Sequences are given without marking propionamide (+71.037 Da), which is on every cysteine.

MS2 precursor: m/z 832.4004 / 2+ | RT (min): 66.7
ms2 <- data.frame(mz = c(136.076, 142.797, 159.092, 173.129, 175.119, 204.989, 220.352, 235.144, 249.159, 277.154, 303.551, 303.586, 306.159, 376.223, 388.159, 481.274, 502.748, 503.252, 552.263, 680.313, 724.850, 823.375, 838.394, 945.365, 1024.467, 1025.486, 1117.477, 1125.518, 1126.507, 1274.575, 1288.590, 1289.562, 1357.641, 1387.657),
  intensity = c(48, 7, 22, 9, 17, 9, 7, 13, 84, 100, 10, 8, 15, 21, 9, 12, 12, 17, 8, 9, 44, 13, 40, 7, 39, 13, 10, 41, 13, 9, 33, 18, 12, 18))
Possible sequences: {"YLVYTWGTQEFEK": "confident, 99%"}
Mods: none
Monoisotopic mass: 1662.7930 Da
Precursor error: -4.0 ppm
Share of listed intensity explained: 62%
Bonds covered: 7 of 12
Neutral mass: 1662.786 Da
Specificity: one end was not made by the enzyme
Matched peaks:
Imm-Y	136.076
Imm-W	159.092
a2	249.159
b2	277.154
b3	376.223
y4	552.263
y5	680.313
y7	838.394
y8	1024.467
y9	1125.518
y10	1288.590
y11	1387.657

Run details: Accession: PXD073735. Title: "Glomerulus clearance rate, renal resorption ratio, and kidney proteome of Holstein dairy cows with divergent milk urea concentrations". Biological source: Bos taurus. Experimental condition: strain: German Holstein; material: kidney cortex and medulla; medium: total mixed ration, 15% crude protein. The proteins were cleaved with trypsin. What were the spectra measured on? Q Exactive HF.